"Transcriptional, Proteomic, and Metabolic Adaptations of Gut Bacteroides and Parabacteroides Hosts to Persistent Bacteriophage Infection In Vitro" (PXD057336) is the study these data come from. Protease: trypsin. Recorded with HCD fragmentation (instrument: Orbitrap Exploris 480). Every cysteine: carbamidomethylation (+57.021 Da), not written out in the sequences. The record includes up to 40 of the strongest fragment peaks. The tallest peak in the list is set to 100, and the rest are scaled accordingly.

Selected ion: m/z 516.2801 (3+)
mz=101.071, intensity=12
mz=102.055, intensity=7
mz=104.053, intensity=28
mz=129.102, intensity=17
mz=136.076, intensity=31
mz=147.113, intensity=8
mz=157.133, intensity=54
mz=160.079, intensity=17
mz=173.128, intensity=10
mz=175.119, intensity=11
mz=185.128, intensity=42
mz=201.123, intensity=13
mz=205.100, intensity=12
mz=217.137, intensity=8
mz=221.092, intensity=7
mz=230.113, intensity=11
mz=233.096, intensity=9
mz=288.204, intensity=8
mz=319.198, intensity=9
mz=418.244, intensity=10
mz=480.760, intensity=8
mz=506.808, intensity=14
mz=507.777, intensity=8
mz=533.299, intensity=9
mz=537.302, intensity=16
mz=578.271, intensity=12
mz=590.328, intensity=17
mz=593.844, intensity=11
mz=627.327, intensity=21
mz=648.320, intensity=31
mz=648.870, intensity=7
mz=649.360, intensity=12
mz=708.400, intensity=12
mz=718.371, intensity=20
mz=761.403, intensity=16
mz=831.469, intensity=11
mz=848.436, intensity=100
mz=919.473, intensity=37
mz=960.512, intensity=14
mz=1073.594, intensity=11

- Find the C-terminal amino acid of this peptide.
  The residue is arginine (R).

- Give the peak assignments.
  - 101.07: Imm-Q
- 102.06: Imm-E
- 104.05: Imm-M
- 175.12: y1
- 205.10: a2
- 233.10: b2
- 480.76: y8^2
- 533.30: y4
- 537.30: y9^2
- 590.33: y5
- 593.84: y10^2
- 648.87: y11-H2O^2
- 649.36: y11-NH3^2
- 708.40: y12^2
- 831.47: y7
- 960.51: y8
- 1073.59: y9

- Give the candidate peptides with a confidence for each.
  MTQIIELQGTEKR
Conf.: near certain
Further peaks fit a co-eluting peptide: LASLDDVTAK [z=2] - y1 147.11, b2 185.13, y3 319.20, y6 648.32, y7 761.40, y8 848.44, y9 919.47